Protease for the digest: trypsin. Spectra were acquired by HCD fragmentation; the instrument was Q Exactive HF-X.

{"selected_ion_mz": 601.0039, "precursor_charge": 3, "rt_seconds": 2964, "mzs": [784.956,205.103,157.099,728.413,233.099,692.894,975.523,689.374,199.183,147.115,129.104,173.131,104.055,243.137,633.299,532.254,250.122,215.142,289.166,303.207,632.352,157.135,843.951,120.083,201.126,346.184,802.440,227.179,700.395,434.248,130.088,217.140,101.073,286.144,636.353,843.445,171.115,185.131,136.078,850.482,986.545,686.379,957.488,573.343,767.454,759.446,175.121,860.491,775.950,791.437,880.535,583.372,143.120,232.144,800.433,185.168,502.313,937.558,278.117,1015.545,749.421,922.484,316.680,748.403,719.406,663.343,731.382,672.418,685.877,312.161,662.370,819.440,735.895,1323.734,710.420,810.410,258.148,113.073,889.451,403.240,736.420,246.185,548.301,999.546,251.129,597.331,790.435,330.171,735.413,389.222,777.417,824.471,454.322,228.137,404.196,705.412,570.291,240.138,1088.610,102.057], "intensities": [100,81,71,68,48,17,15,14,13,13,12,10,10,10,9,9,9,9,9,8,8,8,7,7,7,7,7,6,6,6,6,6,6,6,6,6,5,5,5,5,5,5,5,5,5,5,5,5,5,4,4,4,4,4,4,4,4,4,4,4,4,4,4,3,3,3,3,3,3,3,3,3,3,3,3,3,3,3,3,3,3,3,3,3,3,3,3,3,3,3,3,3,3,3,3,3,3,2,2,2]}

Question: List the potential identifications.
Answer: TMIALREPSLGPTMGVK [99%]

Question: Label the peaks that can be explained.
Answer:
- immonium E, 102.057
- immonium M, 104.055
- y1-H2O, 129.104
- y1-NH3, 130.088
- internal LG-CO, 143.120
- y1, 147.115
- internal GV, 157.099
- internal IA-CO, 157.135
- internal LG, 171.115
- internal SL-CO, 173.131
- internal IA, 185.131
- internal SL, 201.126
- a2, 205.103
- b2, 233.099
- internal SLG-H2O, 240.138
- y2, 246.185
- internal SLG, 258.148
- y3, 303.207
- y6 2+, 316.680
- b3, 346.184
- y4, 434.248
- internal IALR, 454.322
- b10-NH3 2+, 548.301
- y6, 632.352
- y12 2+, 636.353
- y7, 689.374
- y13 2+, 692.894
- y14-H2O 2+, 719.406
- y14 2+, 728.413
- y15-H2O 2+, 775.950
- y15 2+, 784.956
- b16-NH3 2+, 819.440
- y16 2+, 850.482
- y10, 986.545
- b9, 999.546
Probably co-isolated: ILDTSVIIDGR [z=2] - y1 175.121, b2 227.179, y2 232.144, y5 573.343, y6 672.418, y7 759.446, y8 860.491, y9 975.523, y10 1088.610